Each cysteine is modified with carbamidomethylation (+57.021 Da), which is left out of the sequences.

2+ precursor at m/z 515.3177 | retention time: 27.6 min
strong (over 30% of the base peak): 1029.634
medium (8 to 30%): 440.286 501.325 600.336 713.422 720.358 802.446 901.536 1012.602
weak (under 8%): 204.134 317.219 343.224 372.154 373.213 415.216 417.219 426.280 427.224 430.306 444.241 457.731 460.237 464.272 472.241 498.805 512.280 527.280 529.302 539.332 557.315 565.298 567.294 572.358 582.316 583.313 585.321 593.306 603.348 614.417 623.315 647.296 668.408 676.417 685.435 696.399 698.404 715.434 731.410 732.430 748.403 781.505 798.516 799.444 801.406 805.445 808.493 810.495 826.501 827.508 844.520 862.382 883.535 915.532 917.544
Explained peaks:
y_2	204.134
y_3	317.219
y_4	430.306
y_6	614.417
y_8	844.520
y_9	901.536
b_5	529.302
b_6	600.336
b_7	713.422
b_8	826.501
b_9	883.535
b_5-NH3	512.280
b_6-H2O	582.316
b_6-NH3	583.313
b_7-NH3	696.399
b_8-H2O	808.493
parent	1029.634
Possible sequences:
* KGETLAILGK [0.99]
Modified residues: none; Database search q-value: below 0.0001; Precursor neutral mass: 1028.621 Da
Probably mixed in: ILAQYPPVK, 2+, precursor 514.81. Ions: y_4 440.286, y_5 603.348, y_6 731.410, y_7 802.446, y_8 915.532

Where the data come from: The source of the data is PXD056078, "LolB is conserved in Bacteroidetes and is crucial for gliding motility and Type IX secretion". The sample was sourced from Flavobacterium johnsoniae. Protease for the digest: trypsin. Measured on timsTOF Pro.